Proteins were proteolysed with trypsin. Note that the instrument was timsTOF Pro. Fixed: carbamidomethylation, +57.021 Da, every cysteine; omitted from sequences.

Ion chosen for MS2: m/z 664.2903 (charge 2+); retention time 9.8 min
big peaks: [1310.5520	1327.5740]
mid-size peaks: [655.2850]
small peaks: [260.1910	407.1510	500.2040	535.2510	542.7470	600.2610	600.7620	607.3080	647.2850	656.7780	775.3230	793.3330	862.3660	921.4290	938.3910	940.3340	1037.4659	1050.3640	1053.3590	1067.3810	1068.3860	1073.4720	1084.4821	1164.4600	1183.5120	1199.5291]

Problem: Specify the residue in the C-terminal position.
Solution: Lysine, written K.

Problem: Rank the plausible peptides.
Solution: QDYKEECDLK
Match probability: 0.99
Close rivals: none in contention

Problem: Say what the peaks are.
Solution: y2 260.1910 | b3 407.1510 | b4 535.2510 | y8^2 542.7470 | y9^2 600.2610 | p-H2O^2 655.2850 | b6-H2O 775.3230 | b6 793.3330 | y7 921.4290 | b8-H2O 1050.3640 | b8 1068.3860 | y8 1084.4821 | b9-NH3 1164.4600 | y9 1199.5291 | p 1327.5740

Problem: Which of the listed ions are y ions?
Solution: y2, y7, y8 and y9.

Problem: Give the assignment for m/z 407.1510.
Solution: m/z 407.1510 = b3; the first 3 residues (QDY), charge 1+.

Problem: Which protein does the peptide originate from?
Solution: Proteasome subunit alpha type (PDIGIT_LOCUS4998, A0A9W4U9R2), residues 177 to 186.